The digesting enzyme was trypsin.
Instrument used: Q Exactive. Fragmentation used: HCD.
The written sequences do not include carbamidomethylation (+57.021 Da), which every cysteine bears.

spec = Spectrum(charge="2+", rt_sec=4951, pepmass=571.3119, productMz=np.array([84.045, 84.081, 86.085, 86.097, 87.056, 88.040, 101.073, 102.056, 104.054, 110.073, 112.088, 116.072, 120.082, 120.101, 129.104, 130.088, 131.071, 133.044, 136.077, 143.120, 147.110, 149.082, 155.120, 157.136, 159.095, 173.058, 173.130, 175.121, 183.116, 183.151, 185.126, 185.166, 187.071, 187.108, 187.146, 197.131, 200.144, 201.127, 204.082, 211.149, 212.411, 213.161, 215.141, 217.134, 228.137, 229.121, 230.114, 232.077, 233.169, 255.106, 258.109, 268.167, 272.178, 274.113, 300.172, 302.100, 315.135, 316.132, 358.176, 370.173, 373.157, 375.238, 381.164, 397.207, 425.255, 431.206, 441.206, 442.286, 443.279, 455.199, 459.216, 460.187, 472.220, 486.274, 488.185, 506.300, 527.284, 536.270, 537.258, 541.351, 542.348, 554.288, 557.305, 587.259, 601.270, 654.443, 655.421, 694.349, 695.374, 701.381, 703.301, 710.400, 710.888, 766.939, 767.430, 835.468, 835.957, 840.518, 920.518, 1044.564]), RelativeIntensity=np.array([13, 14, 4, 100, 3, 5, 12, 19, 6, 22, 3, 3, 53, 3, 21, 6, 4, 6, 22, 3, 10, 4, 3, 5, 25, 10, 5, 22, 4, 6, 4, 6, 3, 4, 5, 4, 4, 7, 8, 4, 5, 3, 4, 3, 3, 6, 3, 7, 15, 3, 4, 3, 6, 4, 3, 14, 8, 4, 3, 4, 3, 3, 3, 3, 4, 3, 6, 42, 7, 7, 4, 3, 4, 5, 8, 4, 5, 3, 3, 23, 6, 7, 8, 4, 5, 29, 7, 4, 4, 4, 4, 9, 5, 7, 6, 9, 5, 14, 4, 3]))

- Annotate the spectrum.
  175.12: y1 +R, 442.29: y4 +PIG, 541.35: y5 +V, 654.44: y6 +L, 840.52: y7 +W, 173.06: b2 +DG, 302.10: b3 +E, 488.19: b4 +W, 601.27: b5 +L, 425.26: y4-NH3, 88.04: a1, 460.19: a4, 268.17: int PIG, 373.16: int GEW, 84.05: immonium E-H2O, 86.10: immonium L/I, 102.06: immonium E, 112.09: immonium R-NH3, 159.10: immonium W

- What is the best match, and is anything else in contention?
  * DGEWLVPIGR | secure

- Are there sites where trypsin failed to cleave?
  Count: 0.